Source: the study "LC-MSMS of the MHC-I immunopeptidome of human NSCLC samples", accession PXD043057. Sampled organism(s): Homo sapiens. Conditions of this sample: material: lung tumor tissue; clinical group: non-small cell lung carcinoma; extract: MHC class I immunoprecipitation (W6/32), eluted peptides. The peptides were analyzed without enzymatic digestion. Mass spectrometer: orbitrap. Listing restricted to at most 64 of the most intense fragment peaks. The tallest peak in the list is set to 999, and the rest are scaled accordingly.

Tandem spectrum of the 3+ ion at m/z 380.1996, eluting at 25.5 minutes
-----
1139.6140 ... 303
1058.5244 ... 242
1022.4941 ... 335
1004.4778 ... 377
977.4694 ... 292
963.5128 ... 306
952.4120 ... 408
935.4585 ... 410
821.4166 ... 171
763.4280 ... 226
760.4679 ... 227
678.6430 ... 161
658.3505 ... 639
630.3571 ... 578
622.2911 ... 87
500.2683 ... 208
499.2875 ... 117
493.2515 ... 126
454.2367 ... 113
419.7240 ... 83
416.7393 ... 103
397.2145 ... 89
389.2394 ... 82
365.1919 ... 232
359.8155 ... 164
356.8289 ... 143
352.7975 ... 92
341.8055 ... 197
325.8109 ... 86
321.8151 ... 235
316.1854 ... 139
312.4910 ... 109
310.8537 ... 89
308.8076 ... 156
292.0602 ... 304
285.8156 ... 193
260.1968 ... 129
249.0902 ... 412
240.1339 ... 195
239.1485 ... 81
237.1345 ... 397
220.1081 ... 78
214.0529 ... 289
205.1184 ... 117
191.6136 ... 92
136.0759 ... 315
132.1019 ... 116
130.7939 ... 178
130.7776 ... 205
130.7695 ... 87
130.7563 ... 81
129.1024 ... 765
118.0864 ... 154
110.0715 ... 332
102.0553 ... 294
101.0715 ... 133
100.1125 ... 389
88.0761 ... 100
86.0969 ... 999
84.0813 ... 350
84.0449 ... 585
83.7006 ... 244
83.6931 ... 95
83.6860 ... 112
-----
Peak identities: 132.1019: y1; 260.1968: y2; 389.2394: y3; 237.1345: b2; 365.1919: b3; 493.2515: b4; 622.2911: b5; 499.2875: y4-H2O; 500.2683: y4-NH3; 1022.4941: y8-NH3; 84.0449: imm(E-H2O); 84.0813: imm(K-NH3); 86.0969: imm(L/I); 101.0715: imm(Q); 102.0553: imm(E); 110.0715: imm(H)
Peptide call: VHQQEQEKL, probability 99%
PTMs: none
Molecular formula: C48H79N15O17
Calculated monoisotopic mass: 1137.5778 Da
Mass error: -0.8 ppm
Matched intensity: 30%
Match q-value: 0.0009
From protein: Rho family-interacting cell polarization regulator 1 (RIPOR1, Q6ZS17)
Protein positions: 95-103
Species: Homo sapiens
Measured neutral mass: 1137.577 Da
Residues the ladder does not order: V1-H2